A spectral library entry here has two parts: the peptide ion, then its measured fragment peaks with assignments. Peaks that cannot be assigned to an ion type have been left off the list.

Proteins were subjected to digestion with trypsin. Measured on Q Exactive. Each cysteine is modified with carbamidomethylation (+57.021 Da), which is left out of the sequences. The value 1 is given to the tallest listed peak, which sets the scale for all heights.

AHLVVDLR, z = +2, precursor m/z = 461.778
110.0717   0.37 = Imm-H; 112.0871   0.02 = Imm-R-NH3;
158.0927   0.08 = y1-NH3; 175.1190   0.26 = y1;
181.1086   0.25 = a2; 185.1651   0.04 = int(LV-CO);
209.1034   0.78 = b2; 213.1602   0.06 = int(LV);
223.1551   0.07 = int(HL-CO); 251.1504   0.09 = int(HL);
271.1772   0.09 = y2-NH3; 288.2035   1.00 = y2;
304.1761   0.03 = b3-H2O; 314.1717   0.03 = int(VVD);
322.1878   0.22 = b3; 328.1878   0.01 = int(VDL);
350.2189   0.01 = int(HLV); 386.2031   0.05 = y3-NH3;
403.2296   0.01 = y3; 421.2532   0.01 = b4;
427.2554   0.04 = int(LVVD); 485.2727   0.01 = y4-NH3;
502.2974   0.02 = y4; 601.3664   0.27 = y5;
714.4510   0.46 = y6
Match probability: 99%

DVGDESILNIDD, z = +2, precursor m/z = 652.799
102.0556   0.14 = Imm-E; 134.0451   0.48 = y1;
187.1082   1.00 = a2; 215.1029   0.21 = b2;
231.0610   0.10 = y2-H2O; 249.0723   0.40 = y2;
272.1237   0.11 = b3; 302.0986   0.12 = int(GDE);
341.2194   0.07 = int(ILN); 343.1624   0.06 = int(NID);
387.1481   0.05 = b4; 401.1661   0.04 = int(VGDE);
498.1813   0.04 = b5-H2O; 516.1991   0.08 = b5;
585.2136   0.07 = b6-H2O; 603.2250   0.06 = b6;
716.3185   0.05 = b7
Match probability: 99%